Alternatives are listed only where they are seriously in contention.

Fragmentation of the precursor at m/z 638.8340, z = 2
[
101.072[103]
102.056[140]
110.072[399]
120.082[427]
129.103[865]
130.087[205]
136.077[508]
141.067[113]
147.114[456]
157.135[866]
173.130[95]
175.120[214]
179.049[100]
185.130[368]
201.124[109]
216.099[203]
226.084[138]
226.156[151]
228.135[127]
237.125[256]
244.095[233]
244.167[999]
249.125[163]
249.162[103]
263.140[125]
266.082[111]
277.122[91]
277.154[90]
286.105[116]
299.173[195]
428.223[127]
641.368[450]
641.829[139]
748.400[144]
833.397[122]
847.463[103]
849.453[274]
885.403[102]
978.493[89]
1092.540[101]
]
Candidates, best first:
1. ALNEGGYQSIPK	probable
Calculated mass: 1275.6459 Da; Mass error: +5.9 ppm; Matched intensity: 64%; Protein: Electron transfer flavoprotein-ubiquinone oxidoreductase (CAALFM_C501960CA, A0A1D8PNB3); Position in protein: 364-375; Species: Candida albicans; Observed mass: 1275.653 Da
Ion assignments:
[
101.072[103] "immonium Q"
102.056[140] "immonium E"
110.072[399] "unknown"
120.082[427] "unknown"
129.103[865] "y1-18"
130.087[205] "y1-17"
136.077[508] "immonium Y"
141.067[113] "unknown"
147.114[456] "y1"
157.135[866] "a2"
173.130[95] "int. SI-28"
175.120[214] "unknown"
179.049[100] "unknown"
185.130[368] "b2"
201.124[109] "int. SI"
216.099[203] "int. QS"
226.084[138] "int. NE-18"
226.156[151] "y2-18"
228.135[127] "int. LN"
237.125[256] "unknown"
244.095[233] "int. NE"
244.167[999] "y2"
249.125[163] "unknown"
249.162[103] "unknown"
263.140[125] "unknown"
266.082[111] "unknown"
277.122[91] "unknown"
277.154[90] "unknown"
286.105[116] "unknown"
299.173[195] "b3"
428.223[127] "unknown"
641.368[450] "unknown"
641.829[139] "unknown"
748.400[144] "unknown"
833.397[122] "unknown"
847.463[103] "unknown"
849.453[274] "y8"
885.403[102] "unknown"
978.493[89] "y9"
1092.540[101] "y10"
]

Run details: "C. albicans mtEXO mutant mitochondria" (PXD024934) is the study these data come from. The sample was sourced from Candida albicans. Sample conditions: material: isolated mitochondria; extract: FASP trypsin digest. The digesting enzyme was trypsin. Setup: LTQ Orbitrap Elite, HCD.